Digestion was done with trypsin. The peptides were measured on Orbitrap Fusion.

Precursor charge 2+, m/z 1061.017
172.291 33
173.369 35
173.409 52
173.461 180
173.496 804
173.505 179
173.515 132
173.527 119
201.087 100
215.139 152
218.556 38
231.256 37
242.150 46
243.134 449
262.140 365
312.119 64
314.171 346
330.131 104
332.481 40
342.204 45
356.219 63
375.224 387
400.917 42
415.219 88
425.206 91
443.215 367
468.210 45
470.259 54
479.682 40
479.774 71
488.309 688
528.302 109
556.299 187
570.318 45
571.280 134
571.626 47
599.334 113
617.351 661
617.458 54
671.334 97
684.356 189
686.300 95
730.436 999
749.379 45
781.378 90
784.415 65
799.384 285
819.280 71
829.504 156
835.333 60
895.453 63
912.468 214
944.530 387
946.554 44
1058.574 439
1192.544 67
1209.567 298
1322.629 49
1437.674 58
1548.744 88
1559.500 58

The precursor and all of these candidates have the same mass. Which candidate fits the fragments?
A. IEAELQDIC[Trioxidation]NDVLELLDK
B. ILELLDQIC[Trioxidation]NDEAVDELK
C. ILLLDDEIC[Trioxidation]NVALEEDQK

Answer: A
Totals of matched b and y ions: 17 for A, 1 for B and 0 for C.

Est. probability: 90%
Annotation: 201.087 (int. EA) | 215.139 (a2) | 242.150 (int. LQ) | 243.134 (b2) | 262.140 (y2) | 312.119 (int. EAE-H2O) | 314.171 (b3) | 330.131 (int. EAE) | 342.204 (int. VLE) | 356.219 (int. LEL) | 375.224 (y3) | 415.219 (a4) | 425.206 (b4-H2O) | 443.215 (b4) | 470.259 (int. LQDI) | 488.309 (y4) | 528.302 (a5) | 556.299 (b5) | 599.334 (y5-H2O) | 617.351 (y5) | 684.356 (b6) | 730.436 (y6) | 781.378 (b7-H2O) | 799.384 (b7) | 829.504 (y7) | 912.468 (b8) | 944.530 (y8) | 1058.574 (y9) | 1192.544 (y10-NH3) | 1209.567 (y10) | 1437.674 (y12)